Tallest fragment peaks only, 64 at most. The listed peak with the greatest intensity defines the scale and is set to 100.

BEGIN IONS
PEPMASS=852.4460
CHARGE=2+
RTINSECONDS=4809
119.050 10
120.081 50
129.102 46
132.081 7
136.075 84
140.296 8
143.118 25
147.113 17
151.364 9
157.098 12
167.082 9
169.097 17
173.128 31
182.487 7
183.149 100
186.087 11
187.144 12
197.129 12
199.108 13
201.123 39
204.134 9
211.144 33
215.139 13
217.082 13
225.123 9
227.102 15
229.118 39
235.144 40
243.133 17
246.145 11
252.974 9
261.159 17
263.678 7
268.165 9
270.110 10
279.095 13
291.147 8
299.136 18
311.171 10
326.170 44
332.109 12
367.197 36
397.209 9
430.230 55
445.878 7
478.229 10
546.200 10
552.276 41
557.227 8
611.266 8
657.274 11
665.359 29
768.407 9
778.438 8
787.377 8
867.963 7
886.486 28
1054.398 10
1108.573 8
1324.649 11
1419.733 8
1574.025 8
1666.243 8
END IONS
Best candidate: VAPIDTDDVLLGQYGK (prob. 90%)
Calculated monoisotopic mass: 1702.8778 Da
Explained intensity: 32%
Protein: Glucose-6-phosphate 1-dehydrogenase (ZWF1, P11412)
Observed mass: 1702.877 Da
Termini: one end was not made by the enzyme
Ion assignments: 129.102 = y1-18, 136.075 = immonium Y, 143.118 = a2, 147.113 = y1, 204.134 = y2, 268.165 = b3, 326.170 = int. PID, 332.109 = int. DTD, 367.197 = y3, 397.209 = int. APID, 478.229 = y4-17, 552.276 = y5, 657.274 = int. PIDTDD, 665.359 = y6, 778.438 = y7

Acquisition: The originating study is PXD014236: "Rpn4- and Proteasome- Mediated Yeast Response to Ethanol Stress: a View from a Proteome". Material from Saccharomyces cerevisiae was analysed. Experimental condition: medium: YPD. Cleaved with trypsin. The instrument in this experiment was Q Exactive HF.